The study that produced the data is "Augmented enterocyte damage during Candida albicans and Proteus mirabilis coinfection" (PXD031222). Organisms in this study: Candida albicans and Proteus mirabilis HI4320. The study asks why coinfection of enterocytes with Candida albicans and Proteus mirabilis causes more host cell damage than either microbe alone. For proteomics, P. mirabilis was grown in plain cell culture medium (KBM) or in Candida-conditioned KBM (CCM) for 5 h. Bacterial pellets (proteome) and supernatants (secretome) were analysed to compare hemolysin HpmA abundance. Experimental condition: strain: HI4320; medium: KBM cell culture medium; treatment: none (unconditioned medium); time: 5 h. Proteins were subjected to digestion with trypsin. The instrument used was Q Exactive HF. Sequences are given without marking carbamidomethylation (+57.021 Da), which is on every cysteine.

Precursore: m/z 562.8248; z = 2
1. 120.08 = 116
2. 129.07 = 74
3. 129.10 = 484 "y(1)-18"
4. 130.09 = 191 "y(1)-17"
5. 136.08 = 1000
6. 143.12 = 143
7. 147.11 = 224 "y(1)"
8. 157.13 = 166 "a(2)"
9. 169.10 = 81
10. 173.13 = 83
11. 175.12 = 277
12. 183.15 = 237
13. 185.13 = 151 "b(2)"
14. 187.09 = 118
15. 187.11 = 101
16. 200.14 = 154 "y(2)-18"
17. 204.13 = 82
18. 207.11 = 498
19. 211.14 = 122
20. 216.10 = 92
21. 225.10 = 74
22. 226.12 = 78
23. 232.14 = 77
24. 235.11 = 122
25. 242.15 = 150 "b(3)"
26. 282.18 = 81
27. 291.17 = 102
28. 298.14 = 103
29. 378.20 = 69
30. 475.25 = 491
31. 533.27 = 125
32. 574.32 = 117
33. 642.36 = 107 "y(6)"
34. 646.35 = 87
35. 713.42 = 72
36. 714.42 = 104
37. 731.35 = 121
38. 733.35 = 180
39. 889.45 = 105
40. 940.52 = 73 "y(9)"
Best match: LAGLQSHLSAK
Conf.: very likely
Molecular formula: C49H85N15O15
Mass error: +0.1 ppm
Bonds covered: 4 of 10
From protein: Integration host factor subunit beta (ihfB, B4ET28)
Taxon: Proteus mirabilis
Order not shown by the fragments: L1-A2, L4-Q5, S6-A10